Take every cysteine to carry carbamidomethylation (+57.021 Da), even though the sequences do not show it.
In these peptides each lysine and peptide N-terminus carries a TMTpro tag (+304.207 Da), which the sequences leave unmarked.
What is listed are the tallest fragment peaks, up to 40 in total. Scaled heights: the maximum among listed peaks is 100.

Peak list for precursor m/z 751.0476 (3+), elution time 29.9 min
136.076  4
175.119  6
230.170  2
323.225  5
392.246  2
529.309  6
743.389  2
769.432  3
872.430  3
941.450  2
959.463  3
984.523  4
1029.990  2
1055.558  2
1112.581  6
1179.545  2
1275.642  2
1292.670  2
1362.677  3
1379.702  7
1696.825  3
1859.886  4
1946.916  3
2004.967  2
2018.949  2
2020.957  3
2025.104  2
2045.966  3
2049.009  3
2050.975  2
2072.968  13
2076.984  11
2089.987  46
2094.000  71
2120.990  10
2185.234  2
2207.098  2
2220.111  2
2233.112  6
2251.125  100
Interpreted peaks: 136.076 [immonium Y], 175.119 [y1], 392.246 [b1], 529.309 [y5], 743.389 [b4], 769.432 [y7-NH3], 872.430 [b5], 941.450 [b6-H2O], 959.463 [b6], 984.523 [y9-NH3], 1055.558 [y10-NH3], 1112.581 [y11-NH3], 1179.545 [b8], 1275.642 [y12-NH3], 1292.670 [y12], 1362.677 [y13-NH3], 1379.702 [y13], 1696.825 [y16], 1859.886 [y17], 2251.125 [p]
Candidates:
- SYSTESYGASQTRPVSAR	highly likely, 90%
Molecular formula: C89[13C]7H152N26[15N]2O34
Precursor mass error: +0.4 ppm
Share of listed intensity explained: 46%
Bond coverage: 8 of 17
Precursor neutral mass: 2250.121 Da
Residues the ladder does not order: S3-T4, Y7-G8, A9-R13, P14-A17

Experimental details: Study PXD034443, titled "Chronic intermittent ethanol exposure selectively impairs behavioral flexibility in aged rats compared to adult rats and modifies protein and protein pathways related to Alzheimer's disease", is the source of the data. Source organism: Rattus norvegicus. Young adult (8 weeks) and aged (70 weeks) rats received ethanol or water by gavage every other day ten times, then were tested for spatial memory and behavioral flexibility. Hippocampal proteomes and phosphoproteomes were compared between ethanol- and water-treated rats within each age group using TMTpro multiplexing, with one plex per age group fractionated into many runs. Conditions of this sample: material: hippocampus; time: aged (70 weeks old at start); tmt mix: ethanol gavage and water gavage rats; fraction: 20. Proteins were subjected to digestion with trypsin. Instrument used: Q Exactive HF.